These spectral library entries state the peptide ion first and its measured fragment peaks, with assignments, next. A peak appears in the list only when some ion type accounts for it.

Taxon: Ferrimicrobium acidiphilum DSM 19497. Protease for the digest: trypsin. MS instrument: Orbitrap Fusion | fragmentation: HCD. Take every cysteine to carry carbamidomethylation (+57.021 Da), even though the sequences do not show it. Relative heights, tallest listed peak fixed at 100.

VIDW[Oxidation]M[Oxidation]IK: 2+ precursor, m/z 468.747
129.102|2.6 (y1-H2O); 147.113|4.6 (y1); 185.165|67.9 (a2); 213.160|10.0 (b2)
260.197|5.7 (y2); 465.143|22.4 (int(DW[Oxidation]M[Oxidation])); 578.230|5.9 (int(IDW[Oxidation]M[Oxidation])); 592.283|4.1 (y4-NH3)
609.310|15.1 (y4); 724.337|100.0 (y5); 837.422|48.1 (y6)
Est. probability: 90%